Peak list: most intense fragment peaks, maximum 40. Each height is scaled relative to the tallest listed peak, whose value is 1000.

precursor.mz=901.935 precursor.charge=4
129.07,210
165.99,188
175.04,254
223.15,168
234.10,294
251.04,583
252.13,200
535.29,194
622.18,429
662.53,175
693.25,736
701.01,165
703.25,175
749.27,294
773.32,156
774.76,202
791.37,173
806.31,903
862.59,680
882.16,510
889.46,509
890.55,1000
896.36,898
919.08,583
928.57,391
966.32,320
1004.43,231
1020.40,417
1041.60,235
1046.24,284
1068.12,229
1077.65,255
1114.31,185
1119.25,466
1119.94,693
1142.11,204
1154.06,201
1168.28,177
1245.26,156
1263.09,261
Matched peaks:
- y1 +R, 175.04
- y5, 535.29
- y6 +S, 622.18
- y7 +A, 693.25
- y8 +L, 806.31
- y10 +TI, 1020.40
- y13 2+ +HNE, 701.01
- y14 2+ +P, 749.27
- y18 2+, 1004.43
- y19 2+ +Q, 1068.12
- y22 2+ +EIF, 1263.09
- b2 +LH, 251.04
- b8, 966.32
- b11 2+ +DEI, 662.53
- b17 3+, 703.25
- b21 3+, 862.59
- b22 3+ +T, 896.36
- a2, 223.15
Proposed peptides:
#1 LHSFESHKDEIFQVHWSPHNETILASSGTDR, very strong, 99%
Modifications: none | Share of listed intensity explained: 49% | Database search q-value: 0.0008

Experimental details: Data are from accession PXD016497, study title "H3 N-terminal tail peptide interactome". organism=Xenopus laevis. Digestion: trypsin. Run on Orbitrap Fusion, fragmented with HCD. Fragments were measured at unit resolution, so match them within 0.5 m/z.